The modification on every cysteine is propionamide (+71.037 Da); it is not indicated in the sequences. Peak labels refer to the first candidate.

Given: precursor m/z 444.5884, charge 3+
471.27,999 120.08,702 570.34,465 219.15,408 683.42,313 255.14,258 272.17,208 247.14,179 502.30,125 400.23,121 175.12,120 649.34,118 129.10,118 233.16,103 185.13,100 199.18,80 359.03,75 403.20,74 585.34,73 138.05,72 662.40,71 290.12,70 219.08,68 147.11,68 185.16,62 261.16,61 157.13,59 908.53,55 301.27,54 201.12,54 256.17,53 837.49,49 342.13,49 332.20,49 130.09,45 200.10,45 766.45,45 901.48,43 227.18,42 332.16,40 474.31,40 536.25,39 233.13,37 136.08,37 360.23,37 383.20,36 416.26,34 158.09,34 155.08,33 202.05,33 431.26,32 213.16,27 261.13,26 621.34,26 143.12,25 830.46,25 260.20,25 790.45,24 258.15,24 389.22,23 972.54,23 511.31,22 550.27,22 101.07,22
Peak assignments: y1 +R = 175.12; y2 +P = 272.17; y3 +Q = 400.23; y4 +A = 471.27; y5 +V = 570.34; y6 +L = 683.42; y7 +M(ox) = 830.46; y8 +A = 901.48; b2 +VF = 247.14; b3 +L = 360.23; b4 +A = 431.26; b5 +A = 502.30; b6 +M(ox) = 649.34; y1-17 = 158.09; y2-17 = 255.14; y3-17 = 383.20; y7-64 = 766.45; y8-64 = 837.49; y9-64 = 908.53; b6-64 = 585.34; a2 = 219.15; a6 = 621.34; int(LA-28) = 157.13; int(LA) = 185.13; int(LV-28) = 185.16; int(AQ) = 200.10; int(LV) = 213.16; int(AM(ox)) = 219.08; int(FL-28) = 233.16; int(LAA) = 256.17; int(FL) = 261.16; int(AAM(ox)) = 290.12; int(AM(ox)L) = 332.16; int(FLA) = 332.20; int(LAAM(ox)) = 403.20; immonium Q = 101.07; immonium F = 120.08
Assignment: VFLAAM(ox)LVAQPR
Confidence: 99%
Other possibilities: none
Modifications: oxidation on M6
Molecular formula: C61H102N16O15S
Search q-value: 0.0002
Source protein: Tr-type G domain-containing protein (PANT1444_LOCUS1157, A0A7S0E0A0)
Location: 720-731
Precursor neutral mass: 1330.743 Da

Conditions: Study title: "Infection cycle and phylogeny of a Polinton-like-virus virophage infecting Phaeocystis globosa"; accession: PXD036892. Experimental condition: method: Q Exactive HF. Proteins were digested with trypsin. Fragmentation used: HCD.